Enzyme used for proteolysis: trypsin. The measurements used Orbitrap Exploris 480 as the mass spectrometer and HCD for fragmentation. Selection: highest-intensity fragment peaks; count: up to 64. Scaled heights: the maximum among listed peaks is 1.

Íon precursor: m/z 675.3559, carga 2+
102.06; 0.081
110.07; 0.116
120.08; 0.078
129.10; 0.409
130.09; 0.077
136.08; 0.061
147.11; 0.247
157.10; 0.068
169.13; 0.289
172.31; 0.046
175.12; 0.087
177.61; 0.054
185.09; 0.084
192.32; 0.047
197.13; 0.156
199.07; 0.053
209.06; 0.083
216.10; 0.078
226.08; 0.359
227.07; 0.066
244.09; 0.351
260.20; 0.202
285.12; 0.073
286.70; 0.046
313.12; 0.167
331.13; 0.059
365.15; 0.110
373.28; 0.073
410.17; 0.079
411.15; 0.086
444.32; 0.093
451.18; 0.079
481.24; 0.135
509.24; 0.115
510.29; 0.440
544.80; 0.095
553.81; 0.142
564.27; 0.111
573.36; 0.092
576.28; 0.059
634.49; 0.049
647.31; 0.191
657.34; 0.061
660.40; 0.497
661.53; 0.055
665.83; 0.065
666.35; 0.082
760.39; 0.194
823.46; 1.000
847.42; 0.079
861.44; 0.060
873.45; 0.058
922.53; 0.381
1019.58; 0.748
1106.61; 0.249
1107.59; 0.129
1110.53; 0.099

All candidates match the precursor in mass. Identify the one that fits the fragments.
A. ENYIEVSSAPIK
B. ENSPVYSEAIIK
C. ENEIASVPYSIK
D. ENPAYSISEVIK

Option B, ENSPVYSEAIIK. b and y ions with a match: 5 for A, 14 for B, 6 for C and 5 for D.

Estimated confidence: 0.99
Interpreted peaks: 147.11: y1; 260.20: y2; 373.28: y3; 444.32: y4; 573.36: y5; 660.40: y6; 823.46: y7; 922.53: y8; 1019.58: y9; 510.29: y9^2; 1106.61: y10; 553.81: y10^2; 244.09: b2; 331.13: b3; 129.10: y1-H2O; 130.09: y1-NH3; 544.80: y10-H2O^2; 226.08: b2-H2O; 227.07: b2-NH3; 313.12: b3-H2O; 410.17: b4-H2O; 411.15: b4-NH3; 509.24: b5-H2O; 102.06: a1; 216.10: a2; 666.35: precursor-H2O^2; 157.10: internal SP-CO; 169.13: internal PV-CO; 185.09: internal SP; 197.13: internal PV; 451.18: internal YSEA; 647.31: internal PVYSEA; 136.08: imm. Y